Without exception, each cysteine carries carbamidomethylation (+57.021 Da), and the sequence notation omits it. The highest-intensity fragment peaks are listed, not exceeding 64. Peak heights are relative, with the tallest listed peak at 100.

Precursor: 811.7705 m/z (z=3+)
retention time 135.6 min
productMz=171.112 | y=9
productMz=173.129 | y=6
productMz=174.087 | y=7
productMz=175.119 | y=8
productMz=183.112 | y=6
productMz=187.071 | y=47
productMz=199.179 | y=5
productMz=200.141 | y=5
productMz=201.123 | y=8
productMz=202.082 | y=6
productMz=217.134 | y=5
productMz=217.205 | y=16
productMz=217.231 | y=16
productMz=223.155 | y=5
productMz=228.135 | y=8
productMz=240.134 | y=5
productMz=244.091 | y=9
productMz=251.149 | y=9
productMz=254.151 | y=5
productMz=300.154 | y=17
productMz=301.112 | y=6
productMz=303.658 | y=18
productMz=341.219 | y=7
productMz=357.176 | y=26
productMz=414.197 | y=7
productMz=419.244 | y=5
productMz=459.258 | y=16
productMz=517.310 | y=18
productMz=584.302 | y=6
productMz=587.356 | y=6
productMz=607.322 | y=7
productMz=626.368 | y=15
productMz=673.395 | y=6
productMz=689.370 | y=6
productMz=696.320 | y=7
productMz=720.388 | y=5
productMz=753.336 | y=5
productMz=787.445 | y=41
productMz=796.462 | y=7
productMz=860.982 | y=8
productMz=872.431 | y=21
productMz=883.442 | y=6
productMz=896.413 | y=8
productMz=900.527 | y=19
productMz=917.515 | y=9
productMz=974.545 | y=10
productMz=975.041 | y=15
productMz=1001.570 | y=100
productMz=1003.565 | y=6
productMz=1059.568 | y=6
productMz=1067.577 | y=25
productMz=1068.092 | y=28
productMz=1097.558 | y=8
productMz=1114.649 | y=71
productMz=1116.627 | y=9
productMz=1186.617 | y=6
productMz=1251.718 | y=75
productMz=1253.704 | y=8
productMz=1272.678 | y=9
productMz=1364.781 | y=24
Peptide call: GELGENLENLIHITINGVATGLR
Estimated probability: 90%
Mods: none; Chemical formula: C105H177N31O35; Error: -5.2 ppm; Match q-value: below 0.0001; Protein match: Phosphoenolpyruvate carboxylase (ppc, Q8DV10); Location: 882-904; Organism: Streptococcus mutans; Measured neutral mass: 2432.290 Da; Order not shown by the fragments: G1-E2, N9-L10, G17-V18, A19-L22
Fragment annotation: internal-LG at 171.11; y1 at 175.12; b2 at 187.07; internal-IH-CO at 223.16; internal-NL at 228.14; internal-EN at 244.09; internal-IH at 251.15; b3 at 300.15; internal-GEN at 301.11; internal-NLI at 341.22; b4 at 357.18; internal-LGEN at 414.20; y5 at 517.31; y12^2 at 626.37; y7 at 673.40; b7-NH3 at 696.32; y8 at 787.45; y15^2 at 796.46; y16^2 at 860.98; y9 at 900.53; y17^2 at 917.52; y18^2 at 974.55; y18^2 13C at 975.04; y10 at 1001.57; y20^2 at 1067.58; y11 at 1114.65; y12 at 1251.72; y13 at 1364.78

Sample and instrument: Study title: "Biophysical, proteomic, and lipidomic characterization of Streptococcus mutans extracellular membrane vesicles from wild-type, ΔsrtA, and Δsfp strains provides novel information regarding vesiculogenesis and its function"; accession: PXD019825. Sampled organism(s): Streptococcus mutans serotype C. Recorded for this sample: material: cytoplasmic membrane; medium: Terleckyj defined medium; genotype: wild type. Digestion enzyme: trypsin. Instrument | Q Exactive HF.